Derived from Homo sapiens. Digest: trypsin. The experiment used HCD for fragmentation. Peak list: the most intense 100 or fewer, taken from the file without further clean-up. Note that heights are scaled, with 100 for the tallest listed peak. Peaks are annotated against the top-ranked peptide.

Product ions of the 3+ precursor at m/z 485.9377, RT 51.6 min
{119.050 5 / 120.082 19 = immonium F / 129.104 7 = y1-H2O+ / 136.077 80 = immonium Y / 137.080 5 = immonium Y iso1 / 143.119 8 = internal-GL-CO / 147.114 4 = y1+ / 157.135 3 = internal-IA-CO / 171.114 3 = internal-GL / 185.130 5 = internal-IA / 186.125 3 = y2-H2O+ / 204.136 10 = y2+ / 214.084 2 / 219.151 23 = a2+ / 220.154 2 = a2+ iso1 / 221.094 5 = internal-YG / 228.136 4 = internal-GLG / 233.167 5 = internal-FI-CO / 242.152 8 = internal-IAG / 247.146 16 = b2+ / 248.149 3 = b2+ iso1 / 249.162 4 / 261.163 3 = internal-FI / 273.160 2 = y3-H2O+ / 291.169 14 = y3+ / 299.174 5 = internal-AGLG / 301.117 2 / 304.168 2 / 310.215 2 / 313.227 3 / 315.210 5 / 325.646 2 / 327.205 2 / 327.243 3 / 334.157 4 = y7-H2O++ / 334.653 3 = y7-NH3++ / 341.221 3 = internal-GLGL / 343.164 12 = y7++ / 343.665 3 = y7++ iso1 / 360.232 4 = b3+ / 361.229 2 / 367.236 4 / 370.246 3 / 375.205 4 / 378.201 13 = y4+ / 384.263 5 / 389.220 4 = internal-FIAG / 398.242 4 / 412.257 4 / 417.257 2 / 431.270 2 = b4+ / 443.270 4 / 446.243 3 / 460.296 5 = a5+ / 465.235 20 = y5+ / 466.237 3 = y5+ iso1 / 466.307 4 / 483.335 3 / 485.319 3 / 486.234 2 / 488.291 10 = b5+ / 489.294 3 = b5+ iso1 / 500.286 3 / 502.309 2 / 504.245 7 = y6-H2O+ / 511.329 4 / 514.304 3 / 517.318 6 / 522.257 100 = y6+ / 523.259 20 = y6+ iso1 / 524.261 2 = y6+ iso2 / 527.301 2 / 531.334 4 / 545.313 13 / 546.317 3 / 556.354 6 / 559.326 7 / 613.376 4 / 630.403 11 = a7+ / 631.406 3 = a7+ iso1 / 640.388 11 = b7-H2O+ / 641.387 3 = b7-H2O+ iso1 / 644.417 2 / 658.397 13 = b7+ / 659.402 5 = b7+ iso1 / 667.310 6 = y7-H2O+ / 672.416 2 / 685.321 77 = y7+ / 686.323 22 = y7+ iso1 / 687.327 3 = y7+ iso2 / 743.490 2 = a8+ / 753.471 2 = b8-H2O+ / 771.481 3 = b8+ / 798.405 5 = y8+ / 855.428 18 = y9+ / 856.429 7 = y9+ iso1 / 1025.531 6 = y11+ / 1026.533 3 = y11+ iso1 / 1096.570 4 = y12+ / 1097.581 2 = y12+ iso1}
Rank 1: VFIAGLGLYGSSSGK 99%
Mods: none
Elemental formula: C67H106N16O20
Mass error: +9.8 ppm
Share of listed intensity explained: 83%
Cleavages seen: 13 of 14
Protein's organism: Homo sapiens
Observed mass: 1454.791 Da
Order not fixed by the main ion series: V1-F2